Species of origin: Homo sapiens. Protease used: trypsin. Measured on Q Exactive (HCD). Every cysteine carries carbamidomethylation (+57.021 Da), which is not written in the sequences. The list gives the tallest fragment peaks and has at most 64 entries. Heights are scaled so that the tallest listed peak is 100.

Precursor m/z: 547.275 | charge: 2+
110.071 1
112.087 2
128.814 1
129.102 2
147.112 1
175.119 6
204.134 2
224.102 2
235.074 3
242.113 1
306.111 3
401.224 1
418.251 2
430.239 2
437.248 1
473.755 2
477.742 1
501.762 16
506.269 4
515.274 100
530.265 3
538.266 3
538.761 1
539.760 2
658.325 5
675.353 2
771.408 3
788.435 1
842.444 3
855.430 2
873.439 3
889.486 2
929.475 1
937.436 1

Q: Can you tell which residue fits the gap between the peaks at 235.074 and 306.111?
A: Measured gap 71.037 versus residue mass 71.037: a match to alanine (A).

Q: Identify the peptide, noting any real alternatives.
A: M[+15.9949]SALQESRR [99%]

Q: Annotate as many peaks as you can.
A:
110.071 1 unknown
112.087 2 imm R-NH3
128.814 1 unknown
129.102 2 unknown
147.112 1 unknown
175.119 6 y1
204.134 2 unknown
224.102 2 unknown
235.074 3 b2
242.113 1 b3-CH4SO
306.111 3 b3
401.224 1 y3-NH3
418.251 2 y3
430.239 2 y7 2+
437.248 1 unknown
473.755 2 y8 2+
477.742 1 unknown
501.762 16 unknown
506.269 4 unknown
515.274 100 parent-CH4SO 2+
530.265 3 y4-NH3
538.266 3 parent-H2O 2+
538.761 1 parent-NH3 2+
539.760 2 unknown
658.325 5 y5-NH3
675.353 2 y5
771.408 3 y6-NH3
788.435 1 y6
842.444 3 y7-NH3
855.430 2 b8-CH4SO
873.439 3 unknown
889.486 2 unknown
929.475 1 y8-NH3
937.436 1 unknown

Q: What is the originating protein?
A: Dystrobrevin alpha (DTNA, Q9Y4J8), residues 532 to 540 (shared; other genes: 1).

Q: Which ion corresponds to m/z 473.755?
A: Peak m/z 473.755 -> y8 2+: the last 8 residues (SALQESRR), charge 2+.

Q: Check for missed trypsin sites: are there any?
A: The number of missed sites is 1: after R8.

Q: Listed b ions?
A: b2 and b3.